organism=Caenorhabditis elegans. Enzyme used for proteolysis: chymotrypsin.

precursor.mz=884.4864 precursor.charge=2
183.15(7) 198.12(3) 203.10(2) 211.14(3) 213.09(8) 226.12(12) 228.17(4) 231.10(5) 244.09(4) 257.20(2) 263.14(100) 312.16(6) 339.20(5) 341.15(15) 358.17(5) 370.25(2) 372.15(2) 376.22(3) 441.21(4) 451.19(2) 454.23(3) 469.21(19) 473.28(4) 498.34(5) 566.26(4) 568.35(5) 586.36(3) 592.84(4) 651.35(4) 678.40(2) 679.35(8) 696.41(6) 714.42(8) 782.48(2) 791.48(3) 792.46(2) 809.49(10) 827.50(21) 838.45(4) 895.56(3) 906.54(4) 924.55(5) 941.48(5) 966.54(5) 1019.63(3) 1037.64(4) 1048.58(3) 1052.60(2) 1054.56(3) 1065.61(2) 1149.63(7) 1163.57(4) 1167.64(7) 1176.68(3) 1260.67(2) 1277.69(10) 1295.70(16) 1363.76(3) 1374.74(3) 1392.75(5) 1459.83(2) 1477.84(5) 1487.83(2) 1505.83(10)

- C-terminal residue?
  That is phenylalanine (F).

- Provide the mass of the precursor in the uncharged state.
  1766.958 Da [(m/z − 1.00728) × 2].

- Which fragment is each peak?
  263.14	y2
376.22	y3
473.28	y4
941.48	y8
1054.56	y9
231.10	b2
586.36	b5
714.42	b6
827.50	b7
924.55	b8
1052.60	b9
1167.64	b10
1295.70	b11
1392.75	b12
1505.83	b13
213.09	b2-18
312.16	b3-18
568.35	b5-18
696.41	b6-18
809.49	b7-18
906.54	b8-18
1149.63	b10-18
1277.69	b11-18
1374.74	b12-18
1487.83	b13-18
203.10	a2
1477.84	a13
183.15	int(LP-28)
198.12	int(PQ-28)
211.14	int(LP)
226.12	int(PQ)
228.17	int(VK)
244.09	int(QD)
257.20	int(KK)
339.20	int(QLP)
341.15	int(PQD)
370.25	int(KQL)
372.15	int(QDQ)
454.23	int(LPQD)
469.21	int(PQDQ)
498.34	int(KKQL)
566.26	int(PQDQP)
679.35	int(PQDQPL)

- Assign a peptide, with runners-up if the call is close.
  ETVKKQLPQDQPLPF (near certain)

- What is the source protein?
  Mitochondrial dicarboxylate carrier (slc-25a10, G5EE96), residues 85 to 99.

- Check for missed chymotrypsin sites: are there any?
  No site was missed.

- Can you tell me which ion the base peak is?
  It is y2 at m/z 263.14: the last 2 residues (PF), charge 1+.

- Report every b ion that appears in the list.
  b2, b5, b6, b7, b8, b9, b10, b11, b12 and b13.